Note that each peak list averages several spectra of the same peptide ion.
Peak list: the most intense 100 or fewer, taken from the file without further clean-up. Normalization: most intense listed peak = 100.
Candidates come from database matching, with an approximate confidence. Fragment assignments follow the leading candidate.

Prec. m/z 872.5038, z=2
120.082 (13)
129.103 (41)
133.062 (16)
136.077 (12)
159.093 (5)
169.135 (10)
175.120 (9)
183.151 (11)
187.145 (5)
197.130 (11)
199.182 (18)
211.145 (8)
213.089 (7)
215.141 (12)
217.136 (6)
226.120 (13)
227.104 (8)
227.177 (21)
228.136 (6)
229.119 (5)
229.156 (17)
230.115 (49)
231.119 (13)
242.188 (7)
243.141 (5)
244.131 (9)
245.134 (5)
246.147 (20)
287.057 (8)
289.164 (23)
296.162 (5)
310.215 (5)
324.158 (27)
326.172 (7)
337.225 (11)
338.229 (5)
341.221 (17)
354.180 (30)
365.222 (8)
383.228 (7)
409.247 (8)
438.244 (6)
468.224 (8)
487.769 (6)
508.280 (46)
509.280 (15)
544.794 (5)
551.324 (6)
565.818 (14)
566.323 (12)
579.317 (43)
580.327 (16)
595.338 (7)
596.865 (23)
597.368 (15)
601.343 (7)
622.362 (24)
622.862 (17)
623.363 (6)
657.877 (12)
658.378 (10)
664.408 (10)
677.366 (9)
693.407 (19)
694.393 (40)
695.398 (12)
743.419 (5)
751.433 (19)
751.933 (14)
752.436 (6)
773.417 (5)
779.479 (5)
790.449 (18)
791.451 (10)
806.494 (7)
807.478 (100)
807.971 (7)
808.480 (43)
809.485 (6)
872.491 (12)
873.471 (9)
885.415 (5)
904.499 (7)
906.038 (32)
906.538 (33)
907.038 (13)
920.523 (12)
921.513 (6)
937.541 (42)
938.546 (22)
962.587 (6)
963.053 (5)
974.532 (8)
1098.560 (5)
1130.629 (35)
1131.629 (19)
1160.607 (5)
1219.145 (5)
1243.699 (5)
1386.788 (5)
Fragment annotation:
mz,ion
133.062,y1
246.147,y2
937.541,y9
227.177,b2
341.221,b3
694.393,b6
807.478,b7
1130.629,b10
228.136,y2-H2O
229.119,y2-NH3
920.523,y9-NH3
677.366,b6-NH3
790.449,b7-NH3
199.182,a2
779.479,a7
324.158,internal-PPE
354.180,internal-PQQ
468.224,internal-NPQQ
508.280,internal-PPEIA
579.317,internal-PPEIAA
509.280,internal-PPEIA isotope
580.327,internal-PPEIAA isotope
695.398,b6 isotope
791.451,b7-NH3 isotope
808.480,b7 isotope
809.485,b7 2nd isotope
921.513,y9-NH3 isotope
938.546,y9 isotope
1131.629,b10 isotope
Possible sequences: {"IINPQQIPPEIAALLN": 0.65, "IINPQQIPPEIAALIN": 0.35}

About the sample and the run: This one is from Escherichia coli. Fragmentation was carried out by HCD.